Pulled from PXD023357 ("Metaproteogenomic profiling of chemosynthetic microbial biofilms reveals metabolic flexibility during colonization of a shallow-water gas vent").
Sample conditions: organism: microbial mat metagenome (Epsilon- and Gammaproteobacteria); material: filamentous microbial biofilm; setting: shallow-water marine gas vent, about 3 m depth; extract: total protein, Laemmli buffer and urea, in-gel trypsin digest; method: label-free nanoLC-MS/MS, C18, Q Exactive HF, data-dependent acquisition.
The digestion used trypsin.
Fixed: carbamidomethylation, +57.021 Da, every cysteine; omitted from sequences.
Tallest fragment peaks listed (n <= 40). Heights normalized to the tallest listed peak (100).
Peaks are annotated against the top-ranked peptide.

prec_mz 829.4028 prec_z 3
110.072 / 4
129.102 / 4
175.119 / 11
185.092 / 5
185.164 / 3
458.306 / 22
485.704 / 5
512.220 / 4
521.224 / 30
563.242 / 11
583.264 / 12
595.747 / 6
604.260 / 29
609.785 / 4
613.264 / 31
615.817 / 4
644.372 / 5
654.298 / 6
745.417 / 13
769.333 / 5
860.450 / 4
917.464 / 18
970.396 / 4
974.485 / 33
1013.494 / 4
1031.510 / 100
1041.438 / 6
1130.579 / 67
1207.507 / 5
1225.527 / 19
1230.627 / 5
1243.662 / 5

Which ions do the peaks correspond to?
175.12 (y1) | 458.31 (y4) | 644.37 (y6) | 745.42 (y7) | 860.45 (y8) | 917.46 (y9) | 974.49 (y10) | 1031.51 (y11) | 1130.58 (y12) | 1243.66 (y13) | 970.40 (b9) | 485.70 (b9^2) | 1041.44 (b10) | 521.22 (b10^2) | 1013.49 (y11-H2O) | 512.22 (b10-H2O^2) | 1225.53 (b12-H2O) | 613.26 (b12-H2O^2) | 110.07 (immonium H)

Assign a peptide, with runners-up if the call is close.
M(ox)SHNIADANATTIVGGGDTADVALR (high)

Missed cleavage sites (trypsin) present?
None present.

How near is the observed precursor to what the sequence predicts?
Taking 829.4028 as the calculated m/z, the error equals -0.1 ppm.

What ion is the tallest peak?
m/z 1031.510: y11, the last 11 residues (GGGDTADVALR), charge 1+.